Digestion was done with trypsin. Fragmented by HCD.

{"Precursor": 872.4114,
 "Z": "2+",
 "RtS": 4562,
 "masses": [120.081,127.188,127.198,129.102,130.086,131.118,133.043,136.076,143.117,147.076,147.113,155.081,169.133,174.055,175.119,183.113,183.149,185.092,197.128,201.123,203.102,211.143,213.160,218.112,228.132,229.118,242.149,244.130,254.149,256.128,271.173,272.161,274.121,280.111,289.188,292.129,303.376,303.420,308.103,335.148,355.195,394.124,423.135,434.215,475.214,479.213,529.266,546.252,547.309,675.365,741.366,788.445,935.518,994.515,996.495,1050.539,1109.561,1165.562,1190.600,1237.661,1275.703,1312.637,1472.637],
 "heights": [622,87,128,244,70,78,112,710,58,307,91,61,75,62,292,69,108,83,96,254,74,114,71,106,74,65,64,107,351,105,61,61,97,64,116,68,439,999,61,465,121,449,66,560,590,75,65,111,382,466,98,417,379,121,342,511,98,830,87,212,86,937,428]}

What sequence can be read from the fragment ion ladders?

At charge 2+, a precursor m/z of 872.4114 gives a neutral mass of 1742.808 Da.

The y ladder begins at 19.018 (water plus a proton) and is read from the C-terminus:
y1 175.119: +156.101 = R
y2 335.148: +160.029 = C(+57.02)
y3 434.215: +99.067 = V
y4 547.309: +113.094 = L/I
y5 675.365: +128.056 = Q
y6 788.445: +113.080 = L/I
y7 935.518: +147.073 = F
y8 1050.539: +115.021 = D
y9 1165.562: +115.023 = D
y10 1312.637: +147.075 = F
Remaining mass between the last y ion and MH+: 431.18 = an unread stretch

What the steps support is <431.18>FDDFLQLVC[+57.0215]R; they leave the rest open. Any L could be I.

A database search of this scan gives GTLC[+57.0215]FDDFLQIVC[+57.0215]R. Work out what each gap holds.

- GTLC[+57.0215]: calculated 431.184, observed 431.18
The whole peptide comes to 1742.812 Da, against 1742.808 measured.

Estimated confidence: 99%
Peak identities:
m/z 120.081: imm F
m/z 133.043: imm C(cam)
m/z 175.119: y1
m/z 213.160: internal IV
m/z 242.149: internal LQ
m/z 254.149: b3-18
m/z 272.161: b3
m/z 274.121: internal LC[+57.0215]
m/z 280.111: internal C[+57.0215]F-28
m/z 308.103: internal C[+57.0215]F
m/z 335.148: y2
m/z 423.135: internal C[+57.0215]FD
m/z 434.215: y3
m/z 547.309: y4
m/z 675.365: y5
m/z 788.445: y6
m/z 935.518: y7
m/z 1050.539: y8
m/z 1165.562: y9
m/z 1312.637: y10
m/z 1472.637: y11